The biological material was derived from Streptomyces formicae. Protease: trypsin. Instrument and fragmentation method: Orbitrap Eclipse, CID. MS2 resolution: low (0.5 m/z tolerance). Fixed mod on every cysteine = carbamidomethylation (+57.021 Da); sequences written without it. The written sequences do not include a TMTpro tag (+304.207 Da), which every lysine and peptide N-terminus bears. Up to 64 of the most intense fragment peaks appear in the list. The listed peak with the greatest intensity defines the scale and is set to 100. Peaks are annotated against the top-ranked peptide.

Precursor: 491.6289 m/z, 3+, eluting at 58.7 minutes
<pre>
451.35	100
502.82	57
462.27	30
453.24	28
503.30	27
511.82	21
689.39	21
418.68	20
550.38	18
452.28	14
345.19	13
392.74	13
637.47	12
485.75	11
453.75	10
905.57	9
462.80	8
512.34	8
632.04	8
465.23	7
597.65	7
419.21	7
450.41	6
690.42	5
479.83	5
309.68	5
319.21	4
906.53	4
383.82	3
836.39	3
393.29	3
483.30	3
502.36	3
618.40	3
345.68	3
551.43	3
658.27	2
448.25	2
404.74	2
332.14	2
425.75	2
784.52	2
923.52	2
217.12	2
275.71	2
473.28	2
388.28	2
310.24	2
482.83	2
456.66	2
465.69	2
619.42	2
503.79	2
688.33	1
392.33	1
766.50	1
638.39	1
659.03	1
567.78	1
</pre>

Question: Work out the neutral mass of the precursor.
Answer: Multiplying (m/z − 1.00728) by 3 gives a neutral mass of 1471.865 Da.

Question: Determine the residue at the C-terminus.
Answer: Lysine, i.e. K.

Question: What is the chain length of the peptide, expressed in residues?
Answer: Residue count: 8.

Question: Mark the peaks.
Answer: y3++ at 319.21, b4++ at 345.19, y4++ at 392.74, b5++ at 418.68, y1+ at 451.35, y1+ 13C at 452.28, b6-H2O++ at 453.24, b6++ at 462.27, precursor-H2O+++ at 485.75, b7-H2O++ at 502.82, b7++ or y7-H2O++ at 511.82, y2+ at 550.38, y2+ 13C at 551.43, b3+ at 618.40, b3+ 13C at 619.42, y3+ at 637.47, y3+ 13C at 638.39, b4+ at 689.39, b4+ 13C at 690.42, y4+ at 784.52, b5+ at 836.39, b6-H2O+ at 905.57, b6-H2O+ 13C at 906.53, b6+ at 923.52

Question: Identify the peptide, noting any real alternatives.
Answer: QQGAFSVK
How sure: confident
Alternatives: none